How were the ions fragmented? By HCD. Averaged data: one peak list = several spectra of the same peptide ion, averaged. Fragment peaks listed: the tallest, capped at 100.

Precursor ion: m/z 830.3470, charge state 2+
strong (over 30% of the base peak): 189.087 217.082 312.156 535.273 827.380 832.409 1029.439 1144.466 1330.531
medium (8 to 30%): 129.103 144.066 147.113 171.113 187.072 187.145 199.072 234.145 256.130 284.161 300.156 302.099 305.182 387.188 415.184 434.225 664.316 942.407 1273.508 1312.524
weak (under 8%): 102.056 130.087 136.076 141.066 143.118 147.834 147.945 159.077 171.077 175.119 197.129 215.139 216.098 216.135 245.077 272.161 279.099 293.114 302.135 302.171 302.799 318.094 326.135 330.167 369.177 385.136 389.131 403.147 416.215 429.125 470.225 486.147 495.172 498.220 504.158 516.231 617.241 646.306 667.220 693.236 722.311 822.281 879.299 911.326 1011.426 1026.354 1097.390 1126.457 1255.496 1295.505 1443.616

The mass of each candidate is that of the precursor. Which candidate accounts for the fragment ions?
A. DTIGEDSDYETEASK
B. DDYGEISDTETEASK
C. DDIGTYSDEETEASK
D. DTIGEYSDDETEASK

Candidate A.

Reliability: 99%
Interpreted peaks: 102.056 -> imm. E, 129.103 -> y1-H2O, 130.087 -> y1-NH3, 136.076 -> imm. Y, 141.066 -> internal AS-H2O, 143.118 -> internal IG-CO, 147.113 -> y1, 159.077 -> internal AS, 171.113 -> internal IG, 187.072 -> internal GE, 187.145 -> internal TI-CO, 189.087 -> a2, 197.129 -> internal TI-H2O, 199.072 -> b2-H2O, 215.139 -> internal TI, 216.135 -> y2-H2O, 217.082 -> b2, 234.145 -> y2, 245.077 -> internal ED, 272.161 -> internal TIG, 279.099 -> internal DY, 293.114 -> internal YE, 300.156 -> internal IGE, 302.099 -> internal GED, 302.135 -> internal TEA, 302.171 -> a3, 305.182 -> y3, 312.156 -> b3-H2O, 318.094 -> internal DSD, 330.167 -> b3, 369.177 -> b4-H2O, 387.188 -> b4, 389.131 -> internal GEDS, 415.184 -> internal IGED, 416.215 -> y4-H2O, 434.225 -> y4, 495.172 -> internal SDYE, 498.220 -> b5-H2O, 516.231 -> b5, 535.273 -> y5, 646.306 -> y6-H2O, 664.316 -> y6, 722.311 -> y13 2+, 827.380 -> y7, 942.407 -> y8, 1011.426 -> y9-H2O, 1029.439 -> y9, 1126.457 -> y10-H2O, 1144.466 -> y10, 1255.496 -> y11-H2O, 1273.508 -> y11, 1312.524 -> y12-H2O, 1330.531 -> y12, 1443.616 -> y13